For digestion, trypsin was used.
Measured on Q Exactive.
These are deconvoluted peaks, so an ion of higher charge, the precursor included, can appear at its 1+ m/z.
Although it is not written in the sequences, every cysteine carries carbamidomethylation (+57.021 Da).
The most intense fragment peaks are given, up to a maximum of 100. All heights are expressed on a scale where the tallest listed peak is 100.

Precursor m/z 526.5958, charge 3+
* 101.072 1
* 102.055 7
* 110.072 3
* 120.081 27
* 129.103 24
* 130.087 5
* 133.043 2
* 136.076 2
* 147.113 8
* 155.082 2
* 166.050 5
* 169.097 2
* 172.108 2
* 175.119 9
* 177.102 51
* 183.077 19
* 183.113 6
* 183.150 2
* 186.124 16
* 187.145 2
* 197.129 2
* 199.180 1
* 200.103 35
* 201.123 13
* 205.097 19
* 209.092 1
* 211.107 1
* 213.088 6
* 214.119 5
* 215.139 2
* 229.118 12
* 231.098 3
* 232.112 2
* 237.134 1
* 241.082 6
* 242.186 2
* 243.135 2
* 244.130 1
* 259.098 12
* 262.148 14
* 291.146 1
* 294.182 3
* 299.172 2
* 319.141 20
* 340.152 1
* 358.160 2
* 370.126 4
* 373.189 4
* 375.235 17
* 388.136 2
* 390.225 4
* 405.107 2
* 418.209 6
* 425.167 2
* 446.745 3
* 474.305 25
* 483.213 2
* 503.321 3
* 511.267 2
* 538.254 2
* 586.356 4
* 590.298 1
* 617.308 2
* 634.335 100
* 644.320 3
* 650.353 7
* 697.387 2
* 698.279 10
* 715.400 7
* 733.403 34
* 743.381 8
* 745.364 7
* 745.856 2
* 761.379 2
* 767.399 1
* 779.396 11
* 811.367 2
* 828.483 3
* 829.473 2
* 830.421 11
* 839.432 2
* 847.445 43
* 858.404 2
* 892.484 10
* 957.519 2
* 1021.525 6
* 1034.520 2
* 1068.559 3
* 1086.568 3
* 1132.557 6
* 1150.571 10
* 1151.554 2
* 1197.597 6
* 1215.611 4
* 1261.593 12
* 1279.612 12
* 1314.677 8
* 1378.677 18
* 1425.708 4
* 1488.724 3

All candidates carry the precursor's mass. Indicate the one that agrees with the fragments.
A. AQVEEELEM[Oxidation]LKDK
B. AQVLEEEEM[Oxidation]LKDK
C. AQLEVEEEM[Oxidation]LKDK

AQVEEELEM[Oxidation]LKDK, listed as A.

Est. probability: 99%
Annotated peaks:
101.072	immonium Q
102.055	immonium E
129.103	y_1-H2O+
130.087	y_1-NH3+
147.113	y_1+
172.108	a_2+
183.077	b_2-NH3+
200.103	b_2+
244.130	y_2-H2O+
299.172	b_3+
340.152	int(VEE-H2O)
358.160	int(VEE)
370.126	int(EEE-H2O)
388.136	int(EEE)
446.745	y_7++
503.321	y_4+
511.267	y_8++
586.356	y_5-CH4SO+
650.353	y_5+
715.400	y_6-CH4SO+
745.364	y_12-NH3++
761.379	y_6-H2O+
779.396	y_6+
828.483	y_7-CH4SO+
892.484	y_7+
1021.525	y_8+
1086.568	y_9-CH4SO+
1132.557	y_9-H2O+
1150.571	y_9+
1215.611	y_10-CH4SO+
1261.593	y_10-H2O+
1279.612	y_10+
1314.677	y_11-CH4SO+
1378.677	y_11+
1488.724	y_12-H2O+